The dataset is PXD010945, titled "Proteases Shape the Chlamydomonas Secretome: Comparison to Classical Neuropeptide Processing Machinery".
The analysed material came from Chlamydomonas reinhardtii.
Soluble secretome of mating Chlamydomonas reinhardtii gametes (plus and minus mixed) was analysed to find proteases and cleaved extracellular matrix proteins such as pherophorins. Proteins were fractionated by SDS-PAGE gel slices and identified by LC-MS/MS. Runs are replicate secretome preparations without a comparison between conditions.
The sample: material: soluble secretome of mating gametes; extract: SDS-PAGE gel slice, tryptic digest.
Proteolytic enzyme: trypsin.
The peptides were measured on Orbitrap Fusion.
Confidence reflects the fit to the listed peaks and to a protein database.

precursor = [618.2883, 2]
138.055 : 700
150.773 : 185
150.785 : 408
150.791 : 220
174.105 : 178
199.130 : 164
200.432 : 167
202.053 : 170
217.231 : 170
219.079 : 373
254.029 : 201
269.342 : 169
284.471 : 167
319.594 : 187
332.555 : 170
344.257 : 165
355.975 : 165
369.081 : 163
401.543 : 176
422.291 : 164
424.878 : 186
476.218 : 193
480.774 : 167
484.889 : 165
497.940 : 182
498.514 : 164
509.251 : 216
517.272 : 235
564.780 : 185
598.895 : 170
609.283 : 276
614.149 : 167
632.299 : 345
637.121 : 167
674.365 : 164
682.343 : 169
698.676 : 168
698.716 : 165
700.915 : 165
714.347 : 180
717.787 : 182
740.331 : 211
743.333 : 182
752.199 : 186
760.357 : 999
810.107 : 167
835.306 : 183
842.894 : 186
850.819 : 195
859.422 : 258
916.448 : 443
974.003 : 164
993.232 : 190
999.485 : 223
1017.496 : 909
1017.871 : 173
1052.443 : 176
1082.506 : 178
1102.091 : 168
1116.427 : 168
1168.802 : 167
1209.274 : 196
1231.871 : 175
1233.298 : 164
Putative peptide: AM(+15.99)TGVQDAEAAR, 99%
Modified residues: oxidation on M2 | Monoisotopic mass: 1234.5612 Da | Mass error: +0.7 ppm | Backbone bonds with an ion: 6 of 11 | Protein: Phosphate acetyltransferase (CHLRE_09g396650v5, A8IZZ9) | Precursor neutral mass: 1234.562 Da
Interpreted peaks:
138.055 : 700 [?]
150.773 : 185 [?]
150.785 : 408 [?]
150.791 : 220 [?]
174.105 : 178 [?]
199.130 : 164 [?]
200.432 : 167 [?]
202.053 : 170 [?]
217.231 : 170 [?]
219.079 : 373 [b2]
254.029 : 201 [?]
269.342 : 169 [?]
284.471 : 167 [?]
319.594 : 187 [?]
332.555 : 170 [?]
344.257 : 165 [?]
355.975 : 165 [?]
369.081 : 163 [?]
401.543 : 176 [?]
422.291 : 164 [?]
424.878 : 186 [?]
476.218 : 193 [b5]
480.774 : 167 [?]
484.889 : 165 [?]
497.940 : 182 [?]
498.514 : 164 [?]
509.251 : 216 [y10^2+]
517.272 : 235 [y5]
564.780 : 185 [?]
598.895 : 170 [?]
609.283 : 276 [prec-H2O^2+]
614.149 : 167 [?]
632.299 : 345 [y6]
637.121 : 167 [?]
674.365 : 164 [?]
682.343 : 169 [?]
698.676 : 168 [?]
698.716 : 165 [?]
700.915 : 165 [?]
714.347 : 180 [?]
717.787 : 182 [?]
740.331 : 211 [?]
743.333 : 182 [y7-NH3]
752.199 : 186 [?]
760.357 : 999 [y7]
810.107 : 167 [?]
835.306 : 183 [?]
842.894 : 186 [?]
850.819 : 195 [?]
859.422 : 258 [y8]
916.448 : 443 [y9]
974.003 : 164 [?]
993.232 : 190 [?]
999.485 : 223 [y10-H2O]
1017.496 : 909 [y10]
1017.871 : 173 [?]
1052.443 : 176 [?]
1082.506 : 178 [?]
1102.091 : 168 [?]
1116.427 : 168 [?]
1168.802 : 167 [?]
1209.274 : 196 [?]
1231.871 : 175 [?]
1233.298 : 164 [?]